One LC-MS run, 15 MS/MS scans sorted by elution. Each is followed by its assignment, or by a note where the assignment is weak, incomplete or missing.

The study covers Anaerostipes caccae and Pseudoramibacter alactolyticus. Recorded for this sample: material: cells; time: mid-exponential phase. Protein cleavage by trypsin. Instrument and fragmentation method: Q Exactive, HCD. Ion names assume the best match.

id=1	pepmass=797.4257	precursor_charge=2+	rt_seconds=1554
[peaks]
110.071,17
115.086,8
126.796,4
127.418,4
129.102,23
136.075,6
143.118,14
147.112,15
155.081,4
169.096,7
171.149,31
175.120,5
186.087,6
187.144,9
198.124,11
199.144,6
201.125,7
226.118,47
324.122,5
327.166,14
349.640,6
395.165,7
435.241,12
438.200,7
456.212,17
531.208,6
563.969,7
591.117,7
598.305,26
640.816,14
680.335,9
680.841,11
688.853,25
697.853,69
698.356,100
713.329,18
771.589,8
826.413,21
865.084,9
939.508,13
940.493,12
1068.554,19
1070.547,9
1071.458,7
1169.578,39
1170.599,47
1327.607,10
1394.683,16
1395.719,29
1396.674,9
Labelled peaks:
m/z 129.102: y1-H2O
m/z 136.075: immonium Y
m/z 147.112: y1
m/z 171.149: a2
m/z 199.144: b2
m/z 327.166: internal-PQT
m/z 435.241: y3
m/z 456.212: internal-PQTE
m/z 598.305: y4
m/z 640.816: y10-NH3++
m/z 688.853: y11-H2O++
m/z 697.853: y11++
m/z 698.356: y11++ isotope
m/z 713.329: y5
m/z 826.413: y6
m/z 939.508: y7
m/z 1068.554: y8
m/z 1169.578: y9
m/z 1394.683: y11
Potential peptides:
1. VVPQTELIDYC(+57.02)KK with an M+1 precursor | 99%

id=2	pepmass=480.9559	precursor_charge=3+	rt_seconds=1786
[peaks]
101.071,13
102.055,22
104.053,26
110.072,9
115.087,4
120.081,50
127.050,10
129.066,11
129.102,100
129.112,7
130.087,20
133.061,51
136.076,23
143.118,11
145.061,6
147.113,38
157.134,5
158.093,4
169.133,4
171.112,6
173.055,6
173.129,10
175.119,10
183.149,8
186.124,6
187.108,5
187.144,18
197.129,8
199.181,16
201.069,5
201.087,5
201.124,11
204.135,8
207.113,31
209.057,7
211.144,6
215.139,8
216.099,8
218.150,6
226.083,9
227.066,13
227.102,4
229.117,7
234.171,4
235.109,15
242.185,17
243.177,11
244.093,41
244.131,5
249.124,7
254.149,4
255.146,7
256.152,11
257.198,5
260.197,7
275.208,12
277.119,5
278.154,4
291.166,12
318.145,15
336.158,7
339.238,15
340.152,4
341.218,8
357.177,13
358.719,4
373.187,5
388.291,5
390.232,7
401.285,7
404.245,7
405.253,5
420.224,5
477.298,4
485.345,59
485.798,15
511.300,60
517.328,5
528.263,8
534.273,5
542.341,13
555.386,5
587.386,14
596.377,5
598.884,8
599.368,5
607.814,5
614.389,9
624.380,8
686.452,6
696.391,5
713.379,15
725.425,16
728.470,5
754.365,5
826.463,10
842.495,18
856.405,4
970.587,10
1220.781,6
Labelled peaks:
m/z 101.071: immonium Q
m/z 102.055: immonium E
m/z 129.102: y1-H2O
m/z 130.087: y1-NH3
m/z 147.113: y1
m/z 216.099: a2
m/z 226.083: b2-H2O
m/z 227.066: b2-NH3
m/z 243.177: y4++
m/z 244.093: b2
m/z 257.198: y2-H2O
m/z 275.208: y2
m/z 291.166: b5-NH3++
m/z 339.238: internal-PLK
m/z 340.152: b3-NH3
m/z 357.177: b3
m/z 388.291: y3
m/z 485.345: y4
m/z 485.798: y8++
m/z 542.341: y9++
m/z 596.377: y5-H2O
m/z 598.884: y10++
m/z 614.389: y5
m/z 713.379: b6
m/z 826.463: b7
m/z 842.495: y7
m/z 970.587: y8
Potential peptides:
1. DQLLKDIEPLKK with an M+1 precursor | 99%

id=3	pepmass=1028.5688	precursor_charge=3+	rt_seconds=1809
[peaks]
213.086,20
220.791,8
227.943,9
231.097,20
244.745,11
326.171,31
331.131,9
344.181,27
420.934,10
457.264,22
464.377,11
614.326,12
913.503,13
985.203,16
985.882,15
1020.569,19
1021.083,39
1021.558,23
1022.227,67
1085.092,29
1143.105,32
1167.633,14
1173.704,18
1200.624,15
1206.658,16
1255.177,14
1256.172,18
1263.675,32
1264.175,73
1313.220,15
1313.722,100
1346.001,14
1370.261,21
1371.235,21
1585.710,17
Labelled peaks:
m/z 213.086: b2-H2O
m/z 231.097: b2
m/z 326.171: b3-H2O
m/z 344.181: b3
m/z 457.264: b4
m/z 913.503: b8
m/z 1020.569: y20++
m/z 1022.227: parent-NH3+++
m/z 1085.092: y21++
m/z 1173.704: y11
m/z 1206.658: y23++
m/z 1263.675: y24++
m/z 1264.175: y24++ isotope
m/z 1313.220: y25++
m/z 1313.722: y25++ isotope
Potential peptides:
1. ETIIVNKDEGPRPGTTAEGISGLRPAFKK with an M+2 precursor | 90%

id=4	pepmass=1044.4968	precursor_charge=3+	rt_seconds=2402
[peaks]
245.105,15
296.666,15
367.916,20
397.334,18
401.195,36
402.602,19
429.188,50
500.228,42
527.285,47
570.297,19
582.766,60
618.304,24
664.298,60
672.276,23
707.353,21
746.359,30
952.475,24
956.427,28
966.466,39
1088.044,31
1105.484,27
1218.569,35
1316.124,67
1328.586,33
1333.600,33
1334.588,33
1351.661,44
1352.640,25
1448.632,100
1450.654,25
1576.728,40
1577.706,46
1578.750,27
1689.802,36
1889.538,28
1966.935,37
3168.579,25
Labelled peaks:
m/z 401.195: a4
m/z 429.188: b4
m/z 500.228: b5
m/z 582.766: b12++
m/z 618.304: y4
m/z 664.298: b13++
m/z 672.276: b7
m/z 746.359: y5
m/z 956.427: b10
m/z 1105.484: y8
m/z 1218.569: y9
m/z 1333.600: y10
m/z 1448.632: y11
m/z 1576.728: y12
m/z 1689.802: y13
Potential peptides:
1. SFGHAGDGNLHAYILKDDLTEEQWQER with an M+2 precursor | 98%

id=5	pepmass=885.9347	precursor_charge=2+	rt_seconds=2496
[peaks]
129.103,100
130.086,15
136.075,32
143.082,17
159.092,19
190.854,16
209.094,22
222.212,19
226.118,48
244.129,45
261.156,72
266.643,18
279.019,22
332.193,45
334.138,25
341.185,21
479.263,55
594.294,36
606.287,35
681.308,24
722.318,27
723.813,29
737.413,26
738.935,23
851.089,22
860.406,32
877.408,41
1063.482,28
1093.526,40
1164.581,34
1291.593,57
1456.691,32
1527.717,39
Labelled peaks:
m/z 129.103: y1-H2O
m/z 130.086: y1-NH3
m/z 136.075: immonium Y
m/z 143.082: internal-AA
m/z 159.092: immonium W
m/z 226.118: b2-NH3
m/z 244.129: y2-NH3
m/z 261.156: y2
m/z 332.193: y3
m/z 334.138: internal-DFA
m/z 479.263: y4
m/z 594.294: y5
m/z 606.287: b5
m/z 877.408: b8
m/z 1063.482: b9
m/z 1093.526: y9
m/z 1164.581: y10
m/z 1291.593: b11
m/z 1456.691: y12
m/z 1527.717: y13
Potential peptides:
1. KNAYEAAEWIDFANK with an M+1 precursor | 99%

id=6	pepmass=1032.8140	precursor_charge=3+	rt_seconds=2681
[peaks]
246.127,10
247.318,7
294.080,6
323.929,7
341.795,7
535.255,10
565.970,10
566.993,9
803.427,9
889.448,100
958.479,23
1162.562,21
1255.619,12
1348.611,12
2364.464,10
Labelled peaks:
m/z 535.255: y4
m/z 889.448: y8
m/z 1162.562: y10
m/z 1255.619: b11
m/z 1348.611: y12
Potential peptides:
1. ENLNNLGHVTYSFNGSGEC(+57.02)LPGSIC(+57.02)VEK with an M+1 precursor | 45%
2. ENLNNLGHVTYSFN(+0.98)GSGEC(+57.02)LPGSIC(+57.02)VEK | 10%

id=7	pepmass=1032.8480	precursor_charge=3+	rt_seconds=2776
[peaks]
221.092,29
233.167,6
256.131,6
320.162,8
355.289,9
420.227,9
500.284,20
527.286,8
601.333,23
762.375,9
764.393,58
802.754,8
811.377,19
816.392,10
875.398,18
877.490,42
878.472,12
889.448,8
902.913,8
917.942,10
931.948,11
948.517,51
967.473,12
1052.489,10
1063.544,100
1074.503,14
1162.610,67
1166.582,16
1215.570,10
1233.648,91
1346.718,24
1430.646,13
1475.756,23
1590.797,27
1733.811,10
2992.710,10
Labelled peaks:
m/z 221.092: b2
m/z 320.162: b3
m/z 500.284: y4
m/z 601.333: y5
m/z 762.375: b8
m/z 764.393: y6
m/z 875.398: b17++
m/z 877.490: y7
m/z 931.948: b18++
m/z 948.517: y8
m/z 967.473: b19++
m/z 1063.544: y9
m/z 1074.503: b21++
m/z 1162.610: y10
m/z 1166.582: b23++
m/z 1233.648: y11
m/z 1346.718: y12
m/z 1475.756: y13
m/z 1590.797: y14
Potential peptides:
1. GYVGADKADKEGNSIDEIAVDAIYTPVER with an M+1 precursor | 99%

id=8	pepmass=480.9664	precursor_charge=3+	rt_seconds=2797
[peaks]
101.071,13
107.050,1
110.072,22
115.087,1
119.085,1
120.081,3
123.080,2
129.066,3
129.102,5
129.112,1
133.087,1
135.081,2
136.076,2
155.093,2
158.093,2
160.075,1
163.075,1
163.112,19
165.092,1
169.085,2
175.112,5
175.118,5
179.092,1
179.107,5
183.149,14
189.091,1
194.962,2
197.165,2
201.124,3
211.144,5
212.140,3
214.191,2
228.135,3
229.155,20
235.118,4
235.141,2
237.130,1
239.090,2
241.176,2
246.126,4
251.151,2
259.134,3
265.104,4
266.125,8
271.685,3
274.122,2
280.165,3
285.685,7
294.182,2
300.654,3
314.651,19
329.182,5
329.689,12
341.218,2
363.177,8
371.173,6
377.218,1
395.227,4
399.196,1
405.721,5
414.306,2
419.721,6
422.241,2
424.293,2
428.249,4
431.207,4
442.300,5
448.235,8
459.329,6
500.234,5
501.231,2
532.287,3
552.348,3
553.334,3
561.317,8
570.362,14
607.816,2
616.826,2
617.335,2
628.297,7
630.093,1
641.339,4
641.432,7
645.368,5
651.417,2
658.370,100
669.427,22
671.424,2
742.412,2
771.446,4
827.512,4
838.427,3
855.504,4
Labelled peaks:
m/z 101.071: immonium Q
m/z 129.112: immonium R
m/z 158.093: y1-NH3
m/z 175.118: y1
m/z 214.191: a2
m/z 285.685: b5++
m/z 329.182: internal-SIQ
m/z 329.689: y5++
m/z 341.218: internal-IQV
m/z 371.173: internal-PLC(+57.02)
m/z 414.306: a4
m/z 424.293: b4-H2O
m/z 428.249: internal-SIQV
m/z 431.207: y3-NH3
m/z 442.300: b4
m/z 448.235: y3
m/z 552.348: b5-H2O
m/z 553.334: b5-NH3
m/z 561.317: y4
m/z 570.362: b5
m/z 641.339: y5-NH3
m/z 641.432: a6
m/z 651.417: b6-H2O
m/z 658.370: y5
m/z 669.427: b6
m/z 771.446: y6
Potential peptides:
1. KISIQVLPLC(+57.02)LR with an M+1 precursor | 99%

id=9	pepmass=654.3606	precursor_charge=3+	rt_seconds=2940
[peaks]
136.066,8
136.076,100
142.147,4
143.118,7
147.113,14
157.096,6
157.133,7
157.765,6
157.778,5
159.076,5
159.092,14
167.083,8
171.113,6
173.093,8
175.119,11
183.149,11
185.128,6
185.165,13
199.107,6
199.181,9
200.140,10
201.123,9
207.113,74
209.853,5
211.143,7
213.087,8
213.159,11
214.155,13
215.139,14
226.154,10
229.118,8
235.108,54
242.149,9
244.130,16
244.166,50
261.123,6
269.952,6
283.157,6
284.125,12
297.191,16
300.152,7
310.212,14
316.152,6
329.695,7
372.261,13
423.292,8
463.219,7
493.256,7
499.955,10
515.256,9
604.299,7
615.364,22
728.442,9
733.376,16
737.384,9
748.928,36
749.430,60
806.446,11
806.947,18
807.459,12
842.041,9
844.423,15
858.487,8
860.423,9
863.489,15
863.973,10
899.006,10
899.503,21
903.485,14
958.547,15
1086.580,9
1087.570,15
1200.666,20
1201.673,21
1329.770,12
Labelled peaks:
m/z 136.076: immonium Y
m/z 143.118: internal-LG-CO
m/z 147.113: y1
m/z 157.133: internal-AI-CO
m/z 159.092: immonium W
m/z 171.113: internal-LG
m/z 185.128: internal-AI
m/z 200.140: internal-AK
m/z 201.123: internal-ID-CO
m/z 207.113: a2
m/z 213.087: internal-DP
m/z 226.154: y2-H2O
m/z 229.118: internal-ID
m/z 235.108: b2
m/z 244.166: y2
m/z 284.125: internal-DPA
m/z 297.191: internal-PAK
m/z 372.261: y3
m/z 463.219: b4
m/z 615.364: y5
m/z 728.442: y6
m/z 748.928: y13++
m/z 749.430: y13++ isotope
m/z 806.446: y14++
m/z 806.947: y14++ isotope
m/z 958.547: y8
m/z 1087.570: y9
m/z 1200.666: y10
m/z 1201.673: y10 isotope
Potential peptides:
1. YAIDPAKIETELGWKPK with an M+2 precursor | 99%

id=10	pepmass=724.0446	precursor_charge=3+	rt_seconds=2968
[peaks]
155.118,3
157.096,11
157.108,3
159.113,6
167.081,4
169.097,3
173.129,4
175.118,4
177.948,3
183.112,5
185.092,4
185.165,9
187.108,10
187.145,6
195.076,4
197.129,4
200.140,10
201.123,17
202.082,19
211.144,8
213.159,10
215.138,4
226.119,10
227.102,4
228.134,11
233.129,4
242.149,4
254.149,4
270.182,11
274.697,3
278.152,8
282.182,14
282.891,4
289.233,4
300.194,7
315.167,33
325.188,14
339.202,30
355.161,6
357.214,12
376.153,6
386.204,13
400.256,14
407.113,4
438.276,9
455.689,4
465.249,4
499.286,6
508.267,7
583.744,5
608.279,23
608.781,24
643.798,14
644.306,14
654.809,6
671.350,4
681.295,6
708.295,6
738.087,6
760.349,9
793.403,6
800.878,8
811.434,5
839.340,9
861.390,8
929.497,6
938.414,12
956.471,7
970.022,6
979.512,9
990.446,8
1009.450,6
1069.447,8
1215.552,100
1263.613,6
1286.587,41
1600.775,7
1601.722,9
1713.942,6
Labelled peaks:
m/z 157.096: b2
m/z 270.182: b3
m/z 278.152: y2
m/z 282.182: internal-IAP
m/z 300.194: internal-VIS
m/z 315.167: internal-LSN
m/z 339.202: b4-H2O
m/z 355.161: internal-PQE
m/z 357.214: b4
m/z 386.204: internal-SNIA
m/z 438.276: b5-H2O
m/z 508.267: y4
m/z 608.279: y10++
m/z 608.781: y10++ isotope
m/z 643.798: y11++
m/z 708.295: internal-PQETHD
m/z 760.349: y6
m/z 800.878: y14++
m/z 861.390: y7
m/z 990.446: y8
m/z 1215.552: y10
m/z 1286.587: y11
Potential peptides:
1. GVISVLSNIAPQETHDMVMK with an M+1 precursor | 99%

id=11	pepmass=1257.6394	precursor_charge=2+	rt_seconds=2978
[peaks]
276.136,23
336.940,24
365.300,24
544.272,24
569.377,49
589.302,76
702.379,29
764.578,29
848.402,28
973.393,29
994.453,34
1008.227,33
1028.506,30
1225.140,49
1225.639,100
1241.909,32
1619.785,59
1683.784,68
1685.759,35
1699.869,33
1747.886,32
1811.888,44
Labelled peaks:
m/z 276.136: b3
m/z 569.377: y5
m/z 589.302: b6
m/z 702.379: b7
m/z 1225.140: parent-CH4SO++
m/z 1225.639: parent-CH4SO++ isotope
m/z 1619.785: y15-CH4SO
m/z 1683.784: y15
m/z 1747.886: y16-CH4SO
m/z 1811.888: y16
Potential peptides:
1. GAFLEAIKGSTTYM(+15.99)DEVDVVVPR with an M+1 precursor | 60%

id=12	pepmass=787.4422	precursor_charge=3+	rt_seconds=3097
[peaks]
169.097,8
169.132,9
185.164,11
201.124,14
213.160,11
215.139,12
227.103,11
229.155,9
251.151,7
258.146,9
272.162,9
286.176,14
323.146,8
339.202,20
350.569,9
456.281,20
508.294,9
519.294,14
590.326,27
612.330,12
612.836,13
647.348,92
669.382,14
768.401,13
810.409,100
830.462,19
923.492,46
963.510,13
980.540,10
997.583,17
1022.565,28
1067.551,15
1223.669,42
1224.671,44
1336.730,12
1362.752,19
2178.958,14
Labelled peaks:
m/z 185.164: internal-VI-CO
m/z 201.124: internal-SI
m/z 213.160: internal-VI
m/z 215.139: internal-LT
m/z 227.103: internal-PE
m/z 258.146: internal-SIG
m/z 272.162: internal-TAV
m/z 286.176: b3
m/z 339.202: b4-H2O
m/z 456.281: b5
m/z 519.294: y5
m/z 590.326: y6
m/z 612.330: b12++
m/z 612.836: b12++ isotope
m/z 647.348: y7
m/z 810.409: y8
m/z 923.492: y9
m/z 980.540: b10-NH3
m/z 997.583: b10
m/z 1022.565: y10
m/z 1223.669: b12
m/z 1224.671: b12 isotope
m/z 1336.730: b13
Potential peptides:
1. ALTAVINAKDPEIVLYGASSIGR with an M+2 precursor | 90%

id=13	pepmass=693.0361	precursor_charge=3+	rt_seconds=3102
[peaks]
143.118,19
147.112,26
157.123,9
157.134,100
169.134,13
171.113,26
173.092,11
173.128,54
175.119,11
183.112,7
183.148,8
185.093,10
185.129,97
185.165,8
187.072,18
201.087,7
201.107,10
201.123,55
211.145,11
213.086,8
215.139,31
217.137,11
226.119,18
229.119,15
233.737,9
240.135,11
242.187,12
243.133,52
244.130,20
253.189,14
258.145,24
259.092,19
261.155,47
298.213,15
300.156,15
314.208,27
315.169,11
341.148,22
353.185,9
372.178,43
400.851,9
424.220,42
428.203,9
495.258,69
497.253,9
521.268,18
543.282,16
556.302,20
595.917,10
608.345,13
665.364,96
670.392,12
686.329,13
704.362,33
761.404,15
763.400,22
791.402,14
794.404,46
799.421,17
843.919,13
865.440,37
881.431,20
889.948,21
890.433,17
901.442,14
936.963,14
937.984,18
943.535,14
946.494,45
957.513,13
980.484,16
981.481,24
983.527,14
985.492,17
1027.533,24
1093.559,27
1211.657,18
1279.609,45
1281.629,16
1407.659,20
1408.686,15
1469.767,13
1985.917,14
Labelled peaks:
m/z 143.118: internal-GI-CO
m/z 147.112: y1
m/z 157.134: a2
m/z 171.113: internal-GI
m/z 173.092: internal-AE-CO
m/z 185.129: b2
m/z 187.072: internal-GE
m/z 201.087: internal-AE
m/z 201.123: internal-LD-CO
m/z 215.139: internal-LE-CO
m/z 229.119: internal-LD
m/z 242.187: internal-IK
m/z 243.133: internal-LE
m/z 244.130: y2-NH3
m/z 259.092: internal-EE
m/z 261.155: y2
m/z 298.213: b3
m/z 300.156: internal-GEL
m/z 315.169: internal-KGE
m/z 372.178: internal-LEE
m/z 424.220: y3
m/z 495.258: y4
m/z 556.302: b5
m/z 608.345: y5
m/z 665.364: y6
m/z 704.362: y13++
m/z 794.404: y7
m/z 865.440: y8
m/z 881.431: y16-NH3++
m/z 889.948: y16++
m/z 937.984: y17-NH3++
m/z 946.494: y17++
m/z 980.484: y9
m/z 981.481: y9 isotope
m/z 983.527: b9
m/z 1093.559: y10
m/z 1211.657: b11
m/z 1279.609: y12
Potential peptides:
1. ALLEEIKGELDAEGIAYNK with an M+1 precursor | 99%

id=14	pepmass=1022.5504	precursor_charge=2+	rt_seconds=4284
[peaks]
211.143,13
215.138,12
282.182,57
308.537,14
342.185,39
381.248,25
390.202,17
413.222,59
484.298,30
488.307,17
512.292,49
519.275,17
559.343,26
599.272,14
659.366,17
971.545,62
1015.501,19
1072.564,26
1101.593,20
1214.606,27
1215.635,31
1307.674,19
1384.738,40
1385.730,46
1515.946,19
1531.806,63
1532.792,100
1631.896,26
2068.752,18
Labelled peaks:
m/z 211.143: internal-PL
m/z 282.182: internal-PLA
m/z 342.185: b3
m/z 381.248: internal-PLAV
m/z 413.222: b4
m/z 484.298: a5
m/z 488.307: y4
m/z 512.292: b5
m/z 559.343: y5
m/z 599.272: internal-PDSIAD
m/z 659.366: b6
m/z 971.545: y9
m/z 1072.564: b10
m/z 1384.738: y13
m/z 1385.730: y13 isotope
m/z 1531.806: y14
Potential peptides:
1. MPLAVFGLNEPDSIADLLK with an M+1 precursor | 90%

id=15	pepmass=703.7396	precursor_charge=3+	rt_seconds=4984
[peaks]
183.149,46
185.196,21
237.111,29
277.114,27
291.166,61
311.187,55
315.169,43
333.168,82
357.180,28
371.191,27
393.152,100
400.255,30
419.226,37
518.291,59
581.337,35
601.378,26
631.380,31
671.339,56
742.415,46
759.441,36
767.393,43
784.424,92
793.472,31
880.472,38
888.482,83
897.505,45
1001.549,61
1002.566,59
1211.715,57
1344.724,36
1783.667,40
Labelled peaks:
m/z 291.166: y3
m/z 315.169: b3
m/z 357.180: internal-IQD
m/z 371.191: internal-LEQ
m/z 419.226: y4
m/z 518.291: y5
m/z 631.380: y6
m/z 671.339: b6
m/z 742.415: y7-NH3
m/z 759.441: y7
m/z 767.393: b7-NH3
m/z 784.424: b7
m/z 880.472: b8-NH3
m/z 888.482: y8
m/z 897.505: b8
m/z 1001.549: y9
m/z 1211.715: y11
Potential peptides:
1. ISNIQDILPILEQIVQSGK with an M+1 precursor | 99%